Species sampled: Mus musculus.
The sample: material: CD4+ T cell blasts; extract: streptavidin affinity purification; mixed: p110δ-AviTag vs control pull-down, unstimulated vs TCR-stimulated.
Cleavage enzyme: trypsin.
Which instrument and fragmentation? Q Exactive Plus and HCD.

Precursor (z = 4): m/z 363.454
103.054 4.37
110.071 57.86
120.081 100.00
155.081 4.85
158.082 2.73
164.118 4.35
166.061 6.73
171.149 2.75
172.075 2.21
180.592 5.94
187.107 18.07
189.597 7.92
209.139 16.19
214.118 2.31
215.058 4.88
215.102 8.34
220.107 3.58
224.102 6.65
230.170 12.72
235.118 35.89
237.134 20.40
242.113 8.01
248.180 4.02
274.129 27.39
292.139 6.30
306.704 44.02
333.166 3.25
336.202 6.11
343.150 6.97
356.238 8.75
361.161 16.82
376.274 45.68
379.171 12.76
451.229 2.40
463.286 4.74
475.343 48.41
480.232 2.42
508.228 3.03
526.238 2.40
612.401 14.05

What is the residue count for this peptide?
It has 11 residues.

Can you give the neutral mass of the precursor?
Neutral mass = 4 × (m/z − 1.00728) = 1449.787 Da.

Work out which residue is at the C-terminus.
K, lysine.

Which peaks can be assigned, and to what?
110.07 imm. H, 120.08 imm. F, 155.08 int(PG), 187.11 int(DV-CO), 209.14 int(VH-CO), 215.10 int(DV), 224.10 int(PGS-H2O), 230.17 cleaved tag, 235.12 b2, 237.13 int(VH), 242.11 int(PGS), 274.13 b3-H2O, 292.14 b3, 306.70 y3^2+, 336.20 int(VVH), 356.24 y4^2+, 361.16 b4-H2O, 376.27 y1, 379.17 b4, 451.23 int(DVVH), 463.29 y6^2+, 475.34 y2, 508.23 b5-H2O, 526.24 b5, 612.40 y3

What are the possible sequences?
HPGSFDVVHVK[TMT6plex]
Probability: 0.99

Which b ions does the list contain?
b2, b3, b4 and b5.